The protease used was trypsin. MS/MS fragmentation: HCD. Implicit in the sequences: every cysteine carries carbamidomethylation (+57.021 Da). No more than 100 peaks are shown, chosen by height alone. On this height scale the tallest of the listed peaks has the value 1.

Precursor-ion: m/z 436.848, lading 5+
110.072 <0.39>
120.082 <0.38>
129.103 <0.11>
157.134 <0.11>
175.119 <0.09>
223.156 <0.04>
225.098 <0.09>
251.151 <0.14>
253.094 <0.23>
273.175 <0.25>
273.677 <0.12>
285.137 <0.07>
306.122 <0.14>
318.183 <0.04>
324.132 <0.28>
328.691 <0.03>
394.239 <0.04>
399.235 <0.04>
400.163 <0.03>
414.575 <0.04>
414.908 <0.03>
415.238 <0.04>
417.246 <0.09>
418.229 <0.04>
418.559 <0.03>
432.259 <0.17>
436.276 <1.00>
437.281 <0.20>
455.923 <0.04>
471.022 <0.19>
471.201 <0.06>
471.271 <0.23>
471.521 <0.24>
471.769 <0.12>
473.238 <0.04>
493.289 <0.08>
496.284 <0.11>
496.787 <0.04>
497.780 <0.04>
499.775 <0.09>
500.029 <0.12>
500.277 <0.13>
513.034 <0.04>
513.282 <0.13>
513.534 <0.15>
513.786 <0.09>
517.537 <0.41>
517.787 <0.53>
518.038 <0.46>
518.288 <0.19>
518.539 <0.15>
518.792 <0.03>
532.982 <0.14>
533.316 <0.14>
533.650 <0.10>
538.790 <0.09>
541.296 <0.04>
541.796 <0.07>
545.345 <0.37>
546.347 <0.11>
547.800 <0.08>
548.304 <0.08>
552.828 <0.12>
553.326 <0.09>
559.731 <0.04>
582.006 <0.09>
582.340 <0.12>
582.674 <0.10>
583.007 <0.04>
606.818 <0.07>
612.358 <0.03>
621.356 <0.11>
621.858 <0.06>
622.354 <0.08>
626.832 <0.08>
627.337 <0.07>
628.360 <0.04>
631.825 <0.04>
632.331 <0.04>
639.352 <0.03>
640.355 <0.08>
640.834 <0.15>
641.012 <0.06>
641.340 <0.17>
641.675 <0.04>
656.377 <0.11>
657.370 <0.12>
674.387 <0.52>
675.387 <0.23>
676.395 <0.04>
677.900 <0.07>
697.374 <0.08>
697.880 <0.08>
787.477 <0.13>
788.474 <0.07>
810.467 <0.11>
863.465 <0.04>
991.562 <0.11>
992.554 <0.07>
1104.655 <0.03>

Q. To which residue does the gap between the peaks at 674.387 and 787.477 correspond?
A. The gap amounts to 113.090; the matching residue is leucine or isoleucine (L/I) at residue mass 113.084.

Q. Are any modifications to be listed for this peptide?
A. No modification to report.

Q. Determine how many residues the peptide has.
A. Its length is 19 residues.

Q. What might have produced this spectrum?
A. LADHFGGKLHLGFIEIREK
Posterior probability: 99%

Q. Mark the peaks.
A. imm(H) = 110.072, imm(F) = 120.082, y1-H2O = 129.103, a2 = 157.134, y4++ = 273.175, y4++ isotope = 273.677, LGF internal = 318.183, ADH internal = 324.132, y5-H2O++ = 328.691, y6++ = 394.239, EIR internal = 399.235, DHF internal = 400.163, y10+++ = 414.575, y10+++ isotope = 414.908, y3 = 432.259, ADHF internal = 471.201, y8++ = 496.284, y8++ isotope = 496.787, y14+++ = 532.982, y14+++ isotope = 533.316, y14+++ 2nd isotope = 533.650, b10++ = 538.790, y4 = 545.345, y4 isotope = 546.347, y9++ = 552.828, y9++ isotope = 553.326, y15+++ = 582.006, y15+++ isotope = 582.340, y15+++ 2nd isotope = 582.674, y15+++ 3rd isotope = 583.007, y10-H2O++ = 612.358, y10++ = 621.356, y10++ isotope = 621.858, y10++ 2nd isotope = 622.354, y5-H2O = 656.377, y5 = 674.387, y5 isotope = 675.387, y5 2nd isotope = 676.395, y11++ = 677.900, b13++ = 697.374, b13++ isotope = 697.880, y6 = 787.477, y6 isotope = 788.474, y8 = 991.562, y9 = 1104.655